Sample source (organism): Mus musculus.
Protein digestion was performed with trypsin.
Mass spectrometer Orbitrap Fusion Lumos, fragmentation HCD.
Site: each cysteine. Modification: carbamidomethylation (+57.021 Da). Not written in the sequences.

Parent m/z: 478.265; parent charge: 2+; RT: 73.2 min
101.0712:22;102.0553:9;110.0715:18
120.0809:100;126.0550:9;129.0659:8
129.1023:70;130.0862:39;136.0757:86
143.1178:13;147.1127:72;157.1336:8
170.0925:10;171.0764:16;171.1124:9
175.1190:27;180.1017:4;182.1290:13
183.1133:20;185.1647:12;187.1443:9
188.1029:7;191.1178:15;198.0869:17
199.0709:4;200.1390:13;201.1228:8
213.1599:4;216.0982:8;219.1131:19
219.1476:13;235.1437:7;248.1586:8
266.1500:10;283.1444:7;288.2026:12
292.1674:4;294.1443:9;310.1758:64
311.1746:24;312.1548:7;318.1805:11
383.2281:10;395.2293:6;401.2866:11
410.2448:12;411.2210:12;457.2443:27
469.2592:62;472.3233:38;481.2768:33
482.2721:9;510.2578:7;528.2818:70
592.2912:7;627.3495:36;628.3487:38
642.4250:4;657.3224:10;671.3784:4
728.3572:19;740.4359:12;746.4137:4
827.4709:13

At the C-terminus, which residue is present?
Lysine, i.e. K.

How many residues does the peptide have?
Peptide length = 8 residues.

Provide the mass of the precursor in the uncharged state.
Multiplying (m/z − 1.00728) by 2 gives a neutral mass of 954.515 Da.

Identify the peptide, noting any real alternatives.
QSLVAFYK
Match confidence: 0.99

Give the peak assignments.
101.0712 [a1]; 120.0809 [imm F]; 129.1023 [y1-H2O]; 130.0862 [y1-NH3]; 136.0757 [imm Y]; 143.1178 [int. VA-CO]; 147.1127 [y1]; 171.1124 [int. VA]; 183.1133 [int. SL-H2O]; 185.1647 [int. LV-CO]; 188.1029 [a2]; 191.1178 [int. AF-CO]; 198.0869 [b2-H2O]; 199.0709 [b2-NH3]; 201.1228 [int. SL]; 213.1599 [int. LV]; 216.0982 [b2]; 219.1131 [int. AF]; 292.1674 [y2-H2O]; 310.1758 [y2]; 311.1746 [b3-H2O]; 312.1548 [b3-NH3]; 318.1805 [int. VAF]; 411.2210 [b4-NH3]; 457.2443 [y3]; 469.2592 [parent-H2O 2+]; 481.2768 [b5-H2O]; 528.2818 [y4]; 627.3495 [y5]; 628.3487 [b6-H2O]; 740.4359 [y6]; 827.4709 [y7]

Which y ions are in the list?
y1, y2, y3, y4, y5, y6 and y7.

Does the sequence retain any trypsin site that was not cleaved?
No missed cleavages.

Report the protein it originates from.
URB2 ribosome biogenesis 2 homolog (S. cerevisiae) (Urb2, E9Q7L1), residues 50 to 57.

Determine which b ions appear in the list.
b2.